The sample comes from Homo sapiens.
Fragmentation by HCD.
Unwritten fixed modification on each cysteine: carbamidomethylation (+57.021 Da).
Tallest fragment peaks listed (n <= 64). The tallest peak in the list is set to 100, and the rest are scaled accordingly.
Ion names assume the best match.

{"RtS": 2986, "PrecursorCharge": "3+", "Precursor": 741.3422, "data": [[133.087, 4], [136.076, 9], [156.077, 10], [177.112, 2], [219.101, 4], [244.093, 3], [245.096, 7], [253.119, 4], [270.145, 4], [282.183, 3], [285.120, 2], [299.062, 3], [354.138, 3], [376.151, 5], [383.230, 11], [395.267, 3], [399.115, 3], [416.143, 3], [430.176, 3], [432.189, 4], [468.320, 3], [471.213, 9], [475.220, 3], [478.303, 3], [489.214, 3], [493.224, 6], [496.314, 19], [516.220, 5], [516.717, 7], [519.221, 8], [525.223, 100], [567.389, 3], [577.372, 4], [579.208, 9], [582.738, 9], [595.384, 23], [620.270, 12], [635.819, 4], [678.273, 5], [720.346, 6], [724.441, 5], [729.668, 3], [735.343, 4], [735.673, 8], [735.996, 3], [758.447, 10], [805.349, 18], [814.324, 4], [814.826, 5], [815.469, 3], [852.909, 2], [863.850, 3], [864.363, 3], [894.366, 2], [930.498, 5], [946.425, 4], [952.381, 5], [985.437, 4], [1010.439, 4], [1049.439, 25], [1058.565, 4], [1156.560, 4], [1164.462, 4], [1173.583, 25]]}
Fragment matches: y1 +H 156.077, y2 +E 285.120, y3 +F 432.189, y4 +S 519.221, y5 +T 620.270, y7 +GQ 805.349, y8 +M(+15.99) 952.381, y9 +P 1049.439, y9++ 525.223, y10 +D 1164.462, y10++ 582.738, y14++ 814.324, y15++ +V 863.850, b3 +TPA 270.145, b4 +L 383.230, b5 +I 496.314, b6 +V 595.384, b7 +Y 758.447, b8 +G 815.469, b9 +D 930.498, b11 +QD 1173.583, y9-CH4SO 985.437, y9-CH4SO++ 493.224, y9-H2O++ 516.220, b5-H2O 478.303, b6-H2O 577.372, b11-NH3 1156.560, a5 468.320, a6 567.389, precursor-H2O+++ 735.343, precursor-NH3+++ 735.673, internal-DQ 244.093, internal-PM(+15.99) 245.096, internal-PAL 282.183, internal-PALI 395.267, internal-GDQD 416.143, internal-PM(+15.99)GQ 430.176, immonium Y 136.076, y14++ isotope 814.826
Best hit: TPALIVYGDQDPM(+15.99)GQTSFEH - very strong
Modifications: oxidation on M13; Calculated mass: 2220.9997 Da; Precursor error: +2.3 ppm; Bond coverage: 16 of 19; From protein: Putative protein-lysine deacylase ABHD14B (ABHD14B, Q96IU4); Residues: 152-171; Species: Homo sapiens; Observed mass: 2221.005 Da